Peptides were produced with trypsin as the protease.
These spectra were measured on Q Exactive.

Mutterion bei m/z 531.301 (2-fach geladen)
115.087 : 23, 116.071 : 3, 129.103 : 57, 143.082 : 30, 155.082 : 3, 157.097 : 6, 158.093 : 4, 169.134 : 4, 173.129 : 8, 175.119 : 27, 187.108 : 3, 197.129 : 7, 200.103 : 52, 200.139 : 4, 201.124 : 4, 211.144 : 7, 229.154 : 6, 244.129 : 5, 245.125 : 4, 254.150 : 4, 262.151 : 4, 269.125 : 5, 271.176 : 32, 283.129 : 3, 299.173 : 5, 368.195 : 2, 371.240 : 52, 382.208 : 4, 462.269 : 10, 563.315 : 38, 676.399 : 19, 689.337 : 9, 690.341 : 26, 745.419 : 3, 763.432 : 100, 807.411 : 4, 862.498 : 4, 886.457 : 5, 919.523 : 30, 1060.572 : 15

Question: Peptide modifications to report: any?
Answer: No.

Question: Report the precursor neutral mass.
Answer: By the relation M = (m/z − 1.00728) × 2, M is 1060.587 Da.

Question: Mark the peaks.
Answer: {"a2+": 115.087, "internal GV-CO": 129.103, "b2+": 143.082, "internal GV": 157.097, "y1-NH3+": 158.093, "internal SI-CO": 173.129, "y1+": 175.119, "internal VS": 187.108, "b3+": 200.103, "internal SI": 201.124, "internal GVS": 244.129, "y2-NH3+": 245.125, "y2+": 262.151, "a4+": 271.176, "b4+": 299.173, "b5-H2O+": 368.195, "y4+": 462.269, "y5+": 563.315, "y6+": 676.399, "y7-H2O+": 745.419, "y7+": 763.432, "y8+": 862.498, "y9+": 919.523}

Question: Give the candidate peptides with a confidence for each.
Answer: AAGVSITTVSR - almost certain